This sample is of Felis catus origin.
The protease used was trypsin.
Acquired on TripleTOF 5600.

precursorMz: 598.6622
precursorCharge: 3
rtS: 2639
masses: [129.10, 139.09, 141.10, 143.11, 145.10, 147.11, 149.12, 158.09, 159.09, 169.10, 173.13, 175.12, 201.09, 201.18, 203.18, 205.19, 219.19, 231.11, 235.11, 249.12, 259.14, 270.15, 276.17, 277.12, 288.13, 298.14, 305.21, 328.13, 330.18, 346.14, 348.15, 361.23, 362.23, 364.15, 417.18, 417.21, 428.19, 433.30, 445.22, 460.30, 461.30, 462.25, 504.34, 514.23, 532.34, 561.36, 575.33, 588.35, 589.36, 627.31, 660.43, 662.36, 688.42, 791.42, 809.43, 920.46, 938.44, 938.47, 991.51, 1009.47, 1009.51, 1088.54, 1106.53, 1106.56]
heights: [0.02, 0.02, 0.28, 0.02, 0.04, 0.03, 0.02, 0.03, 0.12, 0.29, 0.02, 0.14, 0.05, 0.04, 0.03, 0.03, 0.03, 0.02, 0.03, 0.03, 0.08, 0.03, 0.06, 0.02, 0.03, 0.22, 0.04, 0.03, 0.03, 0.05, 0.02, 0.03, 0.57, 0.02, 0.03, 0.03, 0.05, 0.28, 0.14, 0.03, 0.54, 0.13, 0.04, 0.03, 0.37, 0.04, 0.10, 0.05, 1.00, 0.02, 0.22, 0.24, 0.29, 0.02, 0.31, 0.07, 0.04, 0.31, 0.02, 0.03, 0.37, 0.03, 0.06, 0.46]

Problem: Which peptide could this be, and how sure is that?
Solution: (+304.21)-GVAGVPAEFSIWTR, confident

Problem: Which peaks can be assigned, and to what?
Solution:
- internal PA-CO, 141.10
- y1-NH3+, 158.09
- immonium W, 159.09
- internal PA, 169.10
- y1+, 175.12
- internal AE, 201.09
- internal FS, 235.11
- internal EF-CO, 249.12
- y2-NH3+, 259.14
- y2+, 276.17
- internal EF, 277.12
- internal WT, 288.13
- internal PAE, 298.14
- internal EFS-H2O, 346.14
- internal AEF, 348.15
- b1+, 362.23
- internal EFS, 364.15
- a2+, 433.30
- y3-NH3+, 445.22
- b2+, 461.30
- y3+, 462.25
- a3+, 504.34
- b3+, 532.34
- a4+, 561.36
- y4+, 575.33
- b4+, 589.36
- a5+, 660.43
- y5+, 662.36
- b5+, 688.42
- y6-H2O+, 791.42
- y6+, 809.43
- y7-H2O+, 920.46
- y7+, 938.47
- y8-H2O+, 991.51
- y8+, 1009.51
- y9-H2O+, 1088.54
- y9+, 1106.56